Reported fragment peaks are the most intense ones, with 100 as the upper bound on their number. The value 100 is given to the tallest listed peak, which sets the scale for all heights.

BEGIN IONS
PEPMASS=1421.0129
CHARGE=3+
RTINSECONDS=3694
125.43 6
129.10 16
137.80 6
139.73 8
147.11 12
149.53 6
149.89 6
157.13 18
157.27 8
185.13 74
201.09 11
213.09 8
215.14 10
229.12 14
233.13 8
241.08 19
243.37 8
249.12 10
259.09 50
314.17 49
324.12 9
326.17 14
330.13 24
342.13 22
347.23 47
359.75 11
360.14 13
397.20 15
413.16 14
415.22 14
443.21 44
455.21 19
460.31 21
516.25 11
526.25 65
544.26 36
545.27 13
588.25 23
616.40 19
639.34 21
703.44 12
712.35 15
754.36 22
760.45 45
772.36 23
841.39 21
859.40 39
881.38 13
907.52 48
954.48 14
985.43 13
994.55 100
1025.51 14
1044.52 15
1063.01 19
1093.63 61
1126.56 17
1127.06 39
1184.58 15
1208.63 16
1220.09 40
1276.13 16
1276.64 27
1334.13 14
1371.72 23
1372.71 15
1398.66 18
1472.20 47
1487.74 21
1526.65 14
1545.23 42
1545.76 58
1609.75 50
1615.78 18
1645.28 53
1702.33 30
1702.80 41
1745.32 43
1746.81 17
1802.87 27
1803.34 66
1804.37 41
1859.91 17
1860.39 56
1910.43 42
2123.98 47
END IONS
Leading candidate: LAEETLDSLAEFFEDLADKPYTFEDYDVSFGSGVLTVK
P(correct): 0.99
Monoisotopic mass: 4260.0202 Da; Intensity explained: 62%; Bonds covered: 24 of 37; Protein: Frataxin, mitochondrial (FXN, Q16595); Taxon: Homo sapiens; Precursor neutral mass: 4260.017 Da; Stretches of unproven order: L1-A2, L6-D7, F12-D15, L16-D18, P20-F23, E24-D25, G33-V34, T36-V37
Peak annotations: 129.10: y1-H2O; 147.11: y1; 157.13: a2; 185.13: b2; 201.09: internal AE; 215.14: internal TL; 229.12: internal LD; 241.08: internal EE-H2O; 249.12: internal TF; 259.09: internal EE; 314.17: b3; 330.13: internal AEE; 342.13: internal EET-H2O; 347.23: y3; 360.14: internal EET; 415.22: a4; 443.21: b4; 460.31: y4; 526.25: b5-H2O; 544.26: b5; 616.40: y6; 639.34: b6-H2O; 703.44: y7; 754.36: b7-H2O; 760.45: y8; 772.36: b7; 841.39: b8-H2O; 859.40: b8; 907.52: y9; 954.48: b9-H2O; 994.55: y10; 1025.51: b10-H2O; 1093.63: y11; 1126.56: y20++; 1127.06: y20++ M+1; 1208.63: y12; 1276.13: y23++; 1276.64: y23++ M+1; 1371.72: y13; 1545.23: y27++; 1609.75: y28++; 1615.78: y15; 1645.28: y29++; 1745.32: y31++; 2123.98: y19

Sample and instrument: This sample is of Homo sapiens origin. Proteolysis: trypsin. Precursor fragmentation: HCD.